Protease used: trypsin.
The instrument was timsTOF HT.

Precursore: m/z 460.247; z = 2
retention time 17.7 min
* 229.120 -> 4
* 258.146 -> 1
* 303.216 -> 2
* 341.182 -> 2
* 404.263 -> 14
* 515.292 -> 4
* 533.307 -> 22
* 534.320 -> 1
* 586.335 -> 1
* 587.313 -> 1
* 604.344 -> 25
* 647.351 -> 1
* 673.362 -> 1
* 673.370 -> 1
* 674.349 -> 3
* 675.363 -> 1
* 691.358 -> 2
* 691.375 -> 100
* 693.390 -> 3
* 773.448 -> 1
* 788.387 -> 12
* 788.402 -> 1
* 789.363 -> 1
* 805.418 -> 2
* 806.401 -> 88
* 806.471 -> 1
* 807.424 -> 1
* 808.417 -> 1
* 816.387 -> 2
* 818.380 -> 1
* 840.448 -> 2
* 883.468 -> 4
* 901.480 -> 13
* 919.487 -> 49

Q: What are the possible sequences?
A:
* LN[Deamidated]SAETKR, 98%

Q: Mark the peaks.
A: 229.12 b2, 303.22 y2, 404.26 y3, 515.29 y4-H2O, 533.31 y4, 586.34 y5-H2O, 587.31 y5-NH3, 604.34 y5, 673.36 y6-H2O, 674.35 y6-NH3, 691.38 y6, 788.39 y7-H2O, 806.40 y7, 919.49 precursor